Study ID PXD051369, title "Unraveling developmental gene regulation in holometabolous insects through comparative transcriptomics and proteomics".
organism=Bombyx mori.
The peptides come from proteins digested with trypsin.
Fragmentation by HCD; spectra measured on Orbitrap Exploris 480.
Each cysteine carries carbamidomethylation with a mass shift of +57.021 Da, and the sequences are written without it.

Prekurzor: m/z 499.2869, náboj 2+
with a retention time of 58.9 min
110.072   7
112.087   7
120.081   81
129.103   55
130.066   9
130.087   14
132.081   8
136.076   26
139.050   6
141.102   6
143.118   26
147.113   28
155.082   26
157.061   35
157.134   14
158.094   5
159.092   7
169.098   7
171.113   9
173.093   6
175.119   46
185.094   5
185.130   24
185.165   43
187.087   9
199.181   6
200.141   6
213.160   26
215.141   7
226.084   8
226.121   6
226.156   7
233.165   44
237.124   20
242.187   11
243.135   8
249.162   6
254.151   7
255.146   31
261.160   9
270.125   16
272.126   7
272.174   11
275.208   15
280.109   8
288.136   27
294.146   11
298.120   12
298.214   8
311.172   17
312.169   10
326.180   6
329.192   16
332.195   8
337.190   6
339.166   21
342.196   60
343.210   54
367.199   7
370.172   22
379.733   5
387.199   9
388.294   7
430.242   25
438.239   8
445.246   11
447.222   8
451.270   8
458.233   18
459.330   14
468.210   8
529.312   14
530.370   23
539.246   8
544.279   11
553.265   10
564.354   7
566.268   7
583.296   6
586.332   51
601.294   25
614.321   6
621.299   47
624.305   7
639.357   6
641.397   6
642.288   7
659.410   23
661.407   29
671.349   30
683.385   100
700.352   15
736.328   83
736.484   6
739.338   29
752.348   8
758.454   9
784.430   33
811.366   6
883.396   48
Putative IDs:
  [Gln->pyro-Glu]-QNLEAALKK (fairly high, 90%)
Mods: cyclisation to pyroglutamate on the N-terminus
Calculated mass: 996.5604 Da
Precursor error: -1.1 ppm
Share of listed intensity explained: 13%
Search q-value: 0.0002
Labelled peaks: 147.113 y1 +K, 275.208 y2 +K, 388.294 y3 +L, 459.330 y4 +A, 530.370 y5 +A, 659.410 y6 +E, 226.084 b2 +[Gln->pyro-Glu]-QN, 339.166 b3 +L, 468.210 b4 +E, 539.246 b5 +A, 129.103 y1-H2O, 130.087 y1-NH3, 641.397 y6-H2O, 311.172 a3
Probably co-isolated: EWPGVTPGR, 2+, precursor 499.76. Ions: 175.119 y1, 329.192 y3, 430.242 y4, 529.312 y5, 586.332 y6, 683.385 y7